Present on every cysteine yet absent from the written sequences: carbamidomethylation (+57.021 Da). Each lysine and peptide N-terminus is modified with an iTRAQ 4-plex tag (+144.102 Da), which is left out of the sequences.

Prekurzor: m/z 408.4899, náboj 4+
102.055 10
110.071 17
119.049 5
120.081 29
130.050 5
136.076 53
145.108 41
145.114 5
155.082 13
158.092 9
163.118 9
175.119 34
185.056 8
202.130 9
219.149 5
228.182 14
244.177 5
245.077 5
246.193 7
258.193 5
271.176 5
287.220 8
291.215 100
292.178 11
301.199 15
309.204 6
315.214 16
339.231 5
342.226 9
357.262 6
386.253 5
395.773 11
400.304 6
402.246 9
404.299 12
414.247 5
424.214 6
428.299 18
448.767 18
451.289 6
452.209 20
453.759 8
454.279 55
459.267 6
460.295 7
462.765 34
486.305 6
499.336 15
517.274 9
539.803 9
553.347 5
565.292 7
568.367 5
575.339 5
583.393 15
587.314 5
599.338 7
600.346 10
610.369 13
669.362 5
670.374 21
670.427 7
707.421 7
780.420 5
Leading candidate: FCLSKPGVYK
Conf.: 99%
Intensity explained: 48%
Backbone bonds with an ion: 8 of 9
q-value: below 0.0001
Observed mass: 1629.930 Da
Order not shown by the fragments: S4-K5
Peak labels:
- imm F, 120.081
- imm Y, 136.076
- tag ion, 145.108
- int(PG), 155.082
- y1, 291.215
- b1, 292.178
- a2, 424.214
- b2, 452.209
- b5-H2O 2+, 453.759
- y2, 454.279
- b5 2+, 462.765
- b7 2+, 539.803
- y3, 553.347
- b3, 565.292
- y4, 610.369
- y5, 707.421

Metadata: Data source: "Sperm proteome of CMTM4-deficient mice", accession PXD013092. Sample organism: Mus musculus. Experimental condition: material: sperm; itraq mix: Cmtm4 knockout and wild type. enzyme=trypsin. Acquired on Q Exactive.